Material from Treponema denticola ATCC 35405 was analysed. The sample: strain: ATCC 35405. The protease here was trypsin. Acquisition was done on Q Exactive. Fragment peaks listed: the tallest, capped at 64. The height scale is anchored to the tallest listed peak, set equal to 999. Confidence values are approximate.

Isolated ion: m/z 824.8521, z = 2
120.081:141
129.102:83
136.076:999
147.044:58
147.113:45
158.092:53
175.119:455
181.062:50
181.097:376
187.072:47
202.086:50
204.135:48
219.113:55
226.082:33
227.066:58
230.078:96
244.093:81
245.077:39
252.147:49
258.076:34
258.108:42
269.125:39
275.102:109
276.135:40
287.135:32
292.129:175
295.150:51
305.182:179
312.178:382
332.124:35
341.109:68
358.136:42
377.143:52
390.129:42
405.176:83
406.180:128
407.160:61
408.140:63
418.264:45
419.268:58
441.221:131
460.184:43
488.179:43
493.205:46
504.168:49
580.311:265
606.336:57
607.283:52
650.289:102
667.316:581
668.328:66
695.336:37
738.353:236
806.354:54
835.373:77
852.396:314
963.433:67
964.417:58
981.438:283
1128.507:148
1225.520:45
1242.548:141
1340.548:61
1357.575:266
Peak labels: Imm-F at 120.081, Imm-Y at 136.076, y1-NH3 at 158.092, y1 at 175.119, DN internal at 230.078, QD internal at 244.093, b2-NH3 at 275.102, b2 at 292.129, y2-NH3 at 295.150, y2 at 312.178, QDN internal at 358.136, DNF internal at 377.143, b3-NH3 at 390.129, b3 at 407.160, y3 at 441.221, PEEH internal at 493.205, b4-NH3 at 504.168, y5-NH3 at 650.289, y5 at 667.316, y6 at 738.353, y7-NH3 at 835.373, y7 at 852.396, y8-H2O at 963.433, y8-NH3 at 964.417, y8 at 981.438, y9 at 1128.507, y10-NH3 at 1225.520, y10 at 1242.548, y11-NH3 at 1340.548, y11 at 1357.575
Possible identities:
* YQDNFENAPEEHR, 0.99
Elemental formula: C70H97N21O26; Calculated monoisotopic mass: 1647.6914 Da; Mass error: -1.0 ppm; Intensity explained: 69%; Backbone bonds with an ion: 10 of 12; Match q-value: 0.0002; Protein: HD domain protein (TDE_2279, Q73KD9); Location: 430-442; Taxon: Treponema denticola